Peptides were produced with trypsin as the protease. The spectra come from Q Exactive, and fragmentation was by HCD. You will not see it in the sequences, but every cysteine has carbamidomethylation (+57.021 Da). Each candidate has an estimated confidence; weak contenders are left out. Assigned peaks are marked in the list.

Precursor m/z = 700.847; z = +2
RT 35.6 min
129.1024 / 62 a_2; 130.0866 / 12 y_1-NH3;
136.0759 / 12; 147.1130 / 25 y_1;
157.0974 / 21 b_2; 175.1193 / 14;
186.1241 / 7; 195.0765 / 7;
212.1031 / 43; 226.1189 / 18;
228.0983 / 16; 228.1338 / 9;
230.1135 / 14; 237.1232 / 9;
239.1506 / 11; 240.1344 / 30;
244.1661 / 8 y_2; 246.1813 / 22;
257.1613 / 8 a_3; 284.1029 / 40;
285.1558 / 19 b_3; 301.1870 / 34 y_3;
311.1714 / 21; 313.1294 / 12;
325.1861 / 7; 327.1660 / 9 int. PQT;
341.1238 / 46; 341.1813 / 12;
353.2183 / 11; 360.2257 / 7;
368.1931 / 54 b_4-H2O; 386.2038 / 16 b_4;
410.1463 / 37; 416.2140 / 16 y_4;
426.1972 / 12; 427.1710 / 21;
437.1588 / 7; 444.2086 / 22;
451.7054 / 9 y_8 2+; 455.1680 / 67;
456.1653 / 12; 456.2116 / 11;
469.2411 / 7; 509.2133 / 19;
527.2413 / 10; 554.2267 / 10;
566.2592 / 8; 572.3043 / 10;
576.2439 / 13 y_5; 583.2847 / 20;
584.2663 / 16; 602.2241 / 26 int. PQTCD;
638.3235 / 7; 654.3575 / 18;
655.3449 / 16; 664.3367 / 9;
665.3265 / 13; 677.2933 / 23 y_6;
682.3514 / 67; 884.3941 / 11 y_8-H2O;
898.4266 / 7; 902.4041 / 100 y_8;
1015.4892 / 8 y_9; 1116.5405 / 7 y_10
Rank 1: GVQTLPQTCDGPK
Posterior probability: 0.99
Chemical formula: C58H97N17O21S | Matched intensity: 38% | Peptide ends: one end was not made by the enzyme